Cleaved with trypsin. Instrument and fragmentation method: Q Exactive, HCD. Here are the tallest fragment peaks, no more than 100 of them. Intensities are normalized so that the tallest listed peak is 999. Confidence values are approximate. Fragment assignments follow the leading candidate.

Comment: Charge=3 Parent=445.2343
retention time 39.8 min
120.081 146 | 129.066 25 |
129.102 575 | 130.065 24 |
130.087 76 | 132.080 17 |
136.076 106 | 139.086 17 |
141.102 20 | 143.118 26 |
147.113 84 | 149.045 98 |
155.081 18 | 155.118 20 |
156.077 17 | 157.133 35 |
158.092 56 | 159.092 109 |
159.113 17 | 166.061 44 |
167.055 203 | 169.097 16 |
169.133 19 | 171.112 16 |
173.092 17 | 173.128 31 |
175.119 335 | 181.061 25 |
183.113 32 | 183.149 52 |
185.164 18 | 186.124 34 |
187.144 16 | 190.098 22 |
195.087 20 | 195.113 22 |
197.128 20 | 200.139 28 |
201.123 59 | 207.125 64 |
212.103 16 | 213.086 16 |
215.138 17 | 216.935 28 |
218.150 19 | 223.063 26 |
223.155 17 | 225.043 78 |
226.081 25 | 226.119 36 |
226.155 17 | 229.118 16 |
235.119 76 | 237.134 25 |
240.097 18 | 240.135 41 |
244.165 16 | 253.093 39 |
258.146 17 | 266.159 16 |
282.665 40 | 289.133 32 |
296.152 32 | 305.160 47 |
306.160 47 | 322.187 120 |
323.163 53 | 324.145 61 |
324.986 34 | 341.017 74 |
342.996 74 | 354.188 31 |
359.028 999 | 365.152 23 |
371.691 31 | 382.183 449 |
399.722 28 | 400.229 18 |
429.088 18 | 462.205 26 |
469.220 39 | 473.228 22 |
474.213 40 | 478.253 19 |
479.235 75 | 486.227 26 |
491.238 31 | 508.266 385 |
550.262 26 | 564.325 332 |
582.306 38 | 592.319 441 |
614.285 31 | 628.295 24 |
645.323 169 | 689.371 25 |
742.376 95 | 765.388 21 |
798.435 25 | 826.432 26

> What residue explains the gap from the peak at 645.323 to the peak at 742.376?
The gap comes to 97.053. The residue that fits is proline (P), residue mass 97.053.

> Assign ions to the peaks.
175.119 -> y1, 322.187 -> y2, 508.266 -> y3, 645.323 -> y4, 323.163 -> y4(2+), 742.376 -> y5, 371.691 -> y5(2+), 226.081 -> b2, 382.183 -> b3, 479.235 -> b4, 592.319 -> b5, 689.371 -> b6, 826.432 -> b7, 158.092 -> y1-17, 305.160 -> y2-17, 491.238 -> y3-17, 628.295 -> y4-17, 365.152 -> b3-17, 462.205 -> b4-17, 354.188 -> a3, 564.325 -> a5, 798.435 -> a7, 120.081 -> Imm-F, 159.092 -> Imm-W

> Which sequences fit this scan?
[Gln->pyro-Glu]-QNRPLPHWFR (confident, 99%)

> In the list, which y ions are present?
y1, y2, y3, y4 and y5.